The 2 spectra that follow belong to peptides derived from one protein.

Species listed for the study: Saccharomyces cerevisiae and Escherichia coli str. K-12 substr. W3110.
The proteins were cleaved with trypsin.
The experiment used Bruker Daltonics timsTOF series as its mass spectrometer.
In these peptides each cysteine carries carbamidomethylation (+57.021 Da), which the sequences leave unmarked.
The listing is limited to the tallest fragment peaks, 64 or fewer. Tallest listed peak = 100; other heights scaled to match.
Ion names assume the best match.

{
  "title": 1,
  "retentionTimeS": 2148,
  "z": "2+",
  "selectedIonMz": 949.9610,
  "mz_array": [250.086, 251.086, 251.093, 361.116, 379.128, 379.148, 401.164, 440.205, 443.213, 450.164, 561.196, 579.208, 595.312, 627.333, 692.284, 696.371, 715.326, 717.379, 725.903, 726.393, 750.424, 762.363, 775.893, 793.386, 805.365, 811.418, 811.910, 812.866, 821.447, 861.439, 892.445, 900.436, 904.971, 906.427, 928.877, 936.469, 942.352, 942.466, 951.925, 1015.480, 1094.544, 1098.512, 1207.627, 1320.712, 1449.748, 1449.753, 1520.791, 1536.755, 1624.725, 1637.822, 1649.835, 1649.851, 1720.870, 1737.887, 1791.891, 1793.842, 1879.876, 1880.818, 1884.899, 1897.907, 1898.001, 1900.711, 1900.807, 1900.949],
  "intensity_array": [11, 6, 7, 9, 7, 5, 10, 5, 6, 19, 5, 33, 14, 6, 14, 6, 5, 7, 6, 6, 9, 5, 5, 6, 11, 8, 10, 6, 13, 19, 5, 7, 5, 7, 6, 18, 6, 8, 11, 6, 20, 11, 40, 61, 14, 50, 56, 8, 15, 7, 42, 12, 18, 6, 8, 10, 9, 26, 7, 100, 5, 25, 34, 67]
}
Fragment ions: 250.086 [y2 +AC], 379.128 [y3 +E], 450.164 [y4 +A], 579.208 [y5 +E], 692.284 [y6 +I], 805.365 [y7 +L], 906.427 [y8 +T], 821.447 [b8], 936.469 [b9 +D], 1094.544 [b11 +GT], 1207.627 [b12 +L], 1320.712 [b13 +I], 1449.753 [b14 +E], 1520.791 [b15 +A], 1649.835 [b16 +E], 1720.870 [b17 +A], 361.116 [y3-18], 561.196 [y5-18], 595.312 [b12-18(2+)], 401.164 [internal EAEA], 443.213 [internal IEAE]
Best match: AVVELHTADGTLIEAEAC
Match confidence: 99%

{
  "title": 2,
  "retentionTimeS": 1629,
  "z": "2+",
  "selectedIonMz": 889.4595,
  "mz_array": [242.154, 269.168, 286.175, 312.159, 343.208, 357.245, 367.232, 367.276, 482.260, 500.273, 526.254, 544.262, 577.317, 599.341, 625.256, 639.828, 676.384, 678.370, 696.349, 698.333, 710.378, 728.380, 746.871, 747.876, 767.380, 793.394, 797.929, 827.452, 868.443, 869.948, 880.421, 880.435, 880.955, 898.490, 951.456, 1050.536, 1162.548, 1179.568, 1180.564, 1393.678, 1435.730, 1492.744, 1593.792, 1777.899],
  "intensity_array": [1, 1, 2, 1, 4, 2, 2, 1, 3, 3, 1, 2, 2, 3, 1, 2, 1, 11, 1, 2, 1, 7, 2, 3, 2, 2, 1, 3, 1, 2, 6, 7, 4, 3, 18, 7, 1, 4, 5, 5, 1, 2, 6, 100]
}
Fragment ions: 343.208 [y3 +PAR], 577.317 [y5 +PH], 678.370 [y6 +T], 793.394 [y7 +D], 880.421 [y8 +S], 951.456 [y9 +A], 1050.536 [y10 +V], 1179.568 [y11 +E], 639.828 [y12(2+) +V], 1393.678 [y13 +D], 1492.744 [y14 +V], 746.871 [y14(2+)], 1593.792 [y15 +T], 286.175 [b3 +AIT], 500.273 [b5 +VD], 599.341 [b6 +V], 728.380 [b7 +E], 827.452 [b8 +V], 898.490 [b9 +A], 1435.730 [b14], 1162.548 [y11-17], 367.232 [b4-18], 482.260 [b5-18], 710.378 [b7-18], 880.435 [parent-18(2+)], 880.955 [parent-17(2+)], 1777.899 [parent], 1180.564 [y11+i]
Best match: AITVDVEVASDTPHPAR
Match confidence: 99%

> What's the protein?
Beta-galactosidase (lacZ, Q8X685, Escherichia coli).

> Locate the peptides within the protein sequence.
AVVELHTADGTLIEAEAC (312-329), AITVDVEVASDTPHPAR (866-882).

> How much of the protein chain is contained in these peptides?
Coverage: 35 of 1024 residues, 3%.